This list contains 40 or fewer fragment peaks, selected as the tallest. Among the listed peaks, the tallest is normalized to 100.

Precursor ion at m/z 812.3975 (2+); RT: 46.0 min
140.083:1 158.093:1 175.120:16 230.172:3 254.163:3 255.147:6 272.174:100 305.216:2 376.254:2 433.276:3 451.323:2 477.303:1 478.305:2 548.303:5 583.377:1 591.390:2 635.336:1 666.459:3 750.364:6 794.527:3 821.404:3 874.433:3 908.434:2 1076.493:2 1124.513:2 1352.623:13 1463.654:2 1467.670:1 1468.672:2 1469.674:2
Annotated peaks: 175.120 = y1; 272.174 = y2; 874.433 = y8; 1076.493 = y10; 433.276 = b1; 548.303 = b2; 635.336 = b3; 750.364 = b4; 821.404 = b5; 908.434 = b6; 1124.513 = b8; 1352.623 = b10; 158.093 = y1-NH3; 254.163 = y2-H2O; 255.147 = y2-NH3; 305.216 = whole tag
Proposed peptide: [TMTpro]-QDSDASSELDPR
Chance of being right: 99%
Error: +5.9 ppm
Observed mass: 1622.780 Da

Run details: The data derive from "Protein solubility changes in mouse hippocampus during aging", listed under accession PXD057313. The sample was taken from Mus musculus. Hippocampal tissue fractions run on short gels, in-gel trypsin digestion, TMT18-plex labelling, pooled, basic pH RP fractionation, nano C18 90 min gradient LC-MS/MS on Orbitrap Exploris 480, data-dependent HCD. Recorded for this sample: run type: fraction series; material: hippocampus; fraction: 8. Digestion: trypsin. Instrument: Orbitrap Exploris 480; fragmentation: HCD.